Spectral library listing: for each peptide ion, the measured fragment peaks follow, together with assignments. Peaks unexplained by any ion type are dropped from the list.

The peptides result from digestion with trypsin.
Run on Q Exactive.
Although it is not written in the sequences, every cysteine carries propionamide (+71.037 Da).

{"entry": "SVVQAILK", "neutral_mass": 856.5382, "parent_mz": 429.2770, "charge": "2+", "ions": {"101.072": [3, "Q immonium"], "129.103": [12, "y1-H2O"], "130.087": [7, "y1-NH3"], "147.113": [13, "y1"], "159.113": [100, "a2"], "187.108": [23, "b2"], "260.197": [15, "y2"], "299.172": [30, "int VQA"], "313.187": [7, "int QAI"], "373.281": [6, "y3"], "412.256": [12, "int VQAI"], "444.319": [11, "y4"], "555.353": [8, "y5-NH3"], "572.378": [11, "y5"], "671.446": [35, "y6"]}}
How sure: very high

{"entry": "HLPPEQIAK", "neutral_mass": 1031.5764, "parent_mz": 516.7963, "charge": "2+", "ions": {"101.071": [2, "Q immonium"], "102.055": [2, "E immonium"], "110.072": [47, "H immonium"], "129.103": [12, "y1-H2O"], "130.086": [3, "y1-NH3"], "147.113": [6, "y1"], "200.140": [3, "y2-H2O"], "201.123": [4, "y2-NH3"], "218.150": [4, "y2"], "223.156": [97, "a2"], "251.151": [67, "b2"], "258.109": [2, "int EQ"], "287.654": [1, "b5 2+"], "324.156": [4, "int PPE"], "331.234": [2, "y3"], "355.161": [7, "int PEQ"], "391.724": [5, "y7 2+"], "452.214": [14, "int PPEQ"], "459.292": [3, "y4"], "468.246": [2, "int PEQI"], "565.299": [15, "int PPEQI"], "588.330": [3, "y5"], "636.335": [10, "int PPEQIA"], "685.391": [15, "y6"], "702.356": [5, "b6"], "764.427": [5, "y7-H2O"], "782.442": [100, "y7"], "895.526": [3, "y8"]}}
How sure: very high

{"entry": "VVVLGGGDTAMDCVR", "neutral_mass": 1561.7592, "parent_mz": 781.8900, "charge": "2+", "ions": {"143.118": [3, "int LG-CO"], "171.114": [8, "int LG"], "171.149": [41, "a2"], "175.119": [24, "y1"], "185.165": [19, "int VL-CO"], "199.144": [100, "b2"], "213.160": [12, "int VL"], "228.137": [5, "int LGG"], "270.181": [7, "int VLG"], "285.158": [3, "int LGGG"], "298.213": [45, "b3"], "312.228": [4, "int VVL"], "369.253": [5, "int VVLG"], "448.234": [18, "y3"], "563.259": [7, "y4"], "694.304": [11, "y5"], "765.334": [12, "y6"], "866.387": [23, "y7"], "981.407": [5, "y8"], "1038.436": [9, "y9"], "1095.457": [20, "y10"], "1152.479": [73, "y11"], "1265.564": [29, "y12"], "1364.630": [11, "y13"]}}
How sure: very high

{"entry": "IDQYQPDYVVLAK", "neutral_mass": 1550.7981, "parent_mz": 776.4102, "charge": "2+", "ions": {"101.071": [54, "Q immonium"], "129.103": [13, "y1-H2O"], "136.076": [24, "Y immonium"], "147.113": [15, "y1"], "201.124": [36, "a2"], "218.150": [22, "y2"], "229.118": [24, "b2"], "331.234": [20, "y3"], "357.177": [62, "b3"], "376.150": [22, "int PDY"], "407.154": [14, "int DQY"], "430.303": [22, "y4"], "475.219": [37, "int PDYV"], "520.240": [13, "b4"], "529.373": [8, "y5"], "574.287": [35, "int PDYVV"], "687.368": [17, "int PDYVVL"], "692.435": [11, "y6"], "904.514": [100, "y8"], "1015.552": [20, "y9-NH3"], "1032.581": [13, "y9"]}}
How sure: very high